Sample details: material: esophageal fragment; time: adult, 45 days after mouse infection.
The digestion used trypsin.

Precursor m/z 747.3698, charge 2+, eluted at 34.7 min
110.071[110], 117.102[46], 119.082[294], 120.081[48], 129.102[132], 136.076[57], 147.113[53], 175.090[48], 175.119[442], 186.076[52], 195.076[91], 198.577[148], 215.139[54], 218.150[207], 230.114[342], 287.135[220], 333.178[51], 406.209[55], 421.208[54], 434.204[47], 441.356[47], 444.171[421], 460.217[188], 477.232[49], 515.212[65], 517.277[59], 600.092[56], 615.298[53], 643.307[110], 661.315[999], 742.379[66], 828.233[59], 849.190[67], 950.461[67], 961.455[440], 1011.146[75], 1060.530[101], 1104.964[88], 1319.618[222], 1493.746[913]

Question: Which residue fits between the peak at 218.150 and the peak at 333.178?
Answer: Difference 115.028, in line with asparagine (N) with deamidation (residue mass 115.027).

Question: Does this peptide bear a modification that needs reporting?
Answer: Yes, deamidation on N13.

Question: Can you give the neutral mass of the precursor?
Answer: 1492.725 Da; that is (m/z − 1.00728) times 2.

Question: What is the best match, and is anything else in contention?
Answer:
1) TQGFVSNVPSGSN(+0.98)AK: 90%

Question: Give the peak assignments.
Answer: {"120.081": "immonium F", "129.102": "y1-H2O", "147.113": "y1", "218.150": "y2", "230.114": "b2", "287.135": "b3", "333.178": "y3", "406.209": "a4", "434.204": "b4", "444.171": "PSGSN(+0.98) internal", "477.232": "y5", "515.212": "PSGSN(+0.98)A internal", "643.307": "y7-H2O", "661.315": "y7", "742.379": "y8-H2O", "961.455": "y10", "1060.530": "y11"}

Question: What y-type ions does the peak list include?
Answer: y1, y2, y3, y5, y7, y10 and y11.